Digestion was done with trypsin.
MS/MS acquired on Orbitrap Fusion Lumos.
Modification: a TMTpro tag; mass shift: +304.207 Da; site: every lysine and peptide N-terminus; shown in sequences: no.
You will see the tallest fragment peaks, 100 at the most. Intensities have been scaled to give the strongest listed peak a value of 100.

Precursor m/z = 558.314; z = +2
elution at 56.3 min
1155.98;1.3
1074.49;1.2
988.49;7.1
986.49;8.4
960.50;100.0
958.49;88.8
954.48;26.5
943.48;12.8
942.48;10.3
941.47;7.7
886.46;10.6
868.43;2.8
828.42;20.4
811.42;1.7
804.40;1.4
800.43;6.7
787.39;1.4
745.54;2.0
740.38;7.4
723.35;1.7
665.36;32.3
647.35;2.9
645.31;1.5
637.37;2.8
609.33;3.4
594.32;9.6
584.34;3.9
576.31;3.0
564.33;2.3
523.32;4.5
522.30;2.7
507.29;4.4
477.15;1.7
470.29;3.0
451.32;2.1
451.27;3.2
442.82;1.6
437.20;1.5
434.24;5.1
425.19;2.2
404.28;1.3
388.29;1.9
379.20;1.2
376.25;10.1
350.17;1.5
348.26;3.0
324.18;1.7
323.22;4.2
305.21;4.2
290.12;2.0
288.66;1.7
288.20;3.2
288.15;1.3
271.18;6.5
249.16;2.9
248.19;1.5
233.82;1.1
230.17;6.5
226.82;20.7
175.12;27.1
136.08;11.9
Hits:
1) AMSAYLR 99%
Molecular formula: C43[13C]7H83N11[15N]2O13S
Theoretical neutral mass: 1114.6130 Da
Explained intensity: 33%
Peak identities: 136.08 -> immonium Y, 175.12 -> y1, 271.18 -> y2-NH3, 288.20 -> y2, 290.12 -> int. MSA, 305.21 -> cleaved tag, 348.26 -> a1, 376.25 -> b1, 434.24 -> y3-NH3, 451.27 -> y3, 507.29 -> b2, 522.30 -> y4, 576.31 -> b3-H2O, 594.32 -> b3, 609.33 -> y5, 637.37 -> a4, 647.35 -> b4-H2O, 665.36 -> b4, 723.35 -> y6-NH3, 740.38 -> y6, 800.43 -> a5, 828.42 -> b5